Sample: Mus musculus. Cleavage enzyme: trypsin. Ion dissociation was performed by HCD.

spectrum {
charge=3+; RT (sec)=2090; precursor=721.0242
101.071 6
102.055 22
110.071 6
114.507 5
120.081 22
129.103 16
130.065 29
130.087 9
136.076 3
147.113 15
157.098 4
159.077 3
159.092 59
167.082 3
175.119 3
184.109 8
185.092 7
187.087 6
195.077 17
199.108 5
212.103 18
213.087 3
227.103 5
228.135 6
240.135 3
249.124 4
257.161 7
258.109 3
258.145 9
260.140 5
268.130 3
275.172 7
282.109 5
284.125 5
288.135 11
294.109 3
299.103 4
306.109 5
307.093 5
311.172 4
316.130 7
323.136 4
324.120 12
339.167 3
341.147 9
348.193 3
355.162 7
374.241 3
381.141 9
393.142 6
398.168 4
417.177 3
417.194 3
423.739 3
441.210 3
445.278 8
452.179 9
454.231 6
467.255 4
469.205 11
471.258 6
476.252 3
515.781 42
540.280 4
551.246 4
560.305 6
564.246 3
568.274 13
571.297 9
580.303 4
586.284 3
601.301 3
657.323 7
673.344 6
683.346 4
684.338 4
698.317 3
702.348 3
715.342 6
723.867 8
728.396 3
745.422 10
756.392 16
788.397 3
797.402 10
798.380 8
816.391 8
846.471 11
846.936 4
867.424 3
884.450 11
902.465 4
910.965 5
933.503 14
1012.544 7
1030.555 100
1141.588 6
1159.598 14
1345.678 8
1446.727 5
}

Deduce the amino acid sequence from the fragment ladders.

Since the precursor at m/z 721.0242 has charge 3+, its neutral mass is 2160.051 Da.

Beginning at water plus a proton (19.018), read the y ions from the C-terminus:
y1 147.113: +128.095 = K
y2 275.172: +128.059 = Q
y3 374.241: +99.069 = V
y4 445.278: +71.037 = A
y5 560.305: +115.027 = D
y7 745.422: +185.117 = a gap that may be G + K (this step gives no order)
y8 846.471: +101.049 = T
y9 933.503: +87.032 = S
y10 1030.555: +97.052 = P
y11 1159.598: +129.043 = E
y12 1345.678: +186.080 = W
y13 1446.727: +101.049 = T
Whole peptide (MH+) minus the last y ion: 714.33 = unidentified residues

The b-ion series, read from the N-terminus, with a start of 1.007 (one proton):
b2 212.103: +211.096 = a gap that may be N + P (this step gives no order)
b3 341.147: +129.044 = E
b4 398.168: +57.021 = G
b5 469.205: +71.037 = A
b6 568.274: +99.069 = V
b7 715.342: +147.068 = F
b8 816.391: +101.049 = T

So far the sequence reads <211.096>EGAVFTWEPST<185.117>DAVQK, with masses in place of the unread parts.

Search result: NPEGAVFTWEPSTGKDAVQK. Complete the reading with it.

- NP: calculated 211.096, observed 211.096
- GK: calculated 185.116, observed 185.117
Peptide mass: 2160.049 Da (calculated).

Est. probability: 0.99
Interpreted peaks:
* 101.07 = imm Q
* 102.06 = imm E
* 120.08 = imm F
* 129.10 = y1-H2O
* 130.09 = y1-NH3
* 147.11 = y1
* 157.10 = int. PS-CO
* 159.08 = int. TG
* 159.09 = imm W
* 167.08 = int. PS-H2O
* 184.11 = a2
* 185.09 = int. PS
* 195.08 = b2-NH3
* 199.11 = int. PE-CO
* 212.10 = b2
* 227.10 = int. PE
* 228.14 = int. VQ
* 249.12 = int. FT
* 257.16 = y2-H2O
* 258.11 = int. EGA
* 258.15 = y2-NH3
* 260.14 = int. TW-CO
* 275.17 = y2
* 284.13 = int. PEG
* 288.14 = int. TW
* 316.13 = int. WE
* 323.14 = b3-H2O
* 324.12 = b3-NH3
* 341.15 = b3
* 348.19 = int. VFT
* 355.16 = int. PEGA
* 374.24 = y3
* 381.14 = b4-NH3
* 398.17 = b4
* 417.18 = int. TWE
* 423.74 = y8^2
* 441.21 = a5
* 445.28 = y4
* 452.18 = b5-NH3
* 454.23 = int. PEGAV
* 467.26 = y9^2
* 469.21 = b5
* 471.26 = int. PSTGK
* 515.78 = y10^2
* 540.28 = a6
* 551.25 = b6-NH3
* 560.31 = y5
* 564.25 = int. FTWE
* 568.27 = b6
* 571.30 = y11-H2O^2
* 580.30 = y11^2
* 586.28 = int. PSTGKD
* 601.30 = int. PEGAVF
* 673.34 = y12^2
* 698.32 = b7-NH3
* 715.34 = b7
* 723.87 = y13^2
* 728.40 = y7-NH3
* 745.42 = y7
* 788.40 = y14-H2O^2
* 797.40 = y14^2
* 798.38 = b8-H2O
* 816.39 = b8
* 846.47 = y8
* 846.94 = y15^2
* 910.97 = y17^2
* 933.50 = y9
* 1012.54 = y10-H2O
* 1030.56 = y10
* 1141.59 = y11-H2O
* 1159.60 = y11
* 1345.68 = y12
* 1446.73 = y13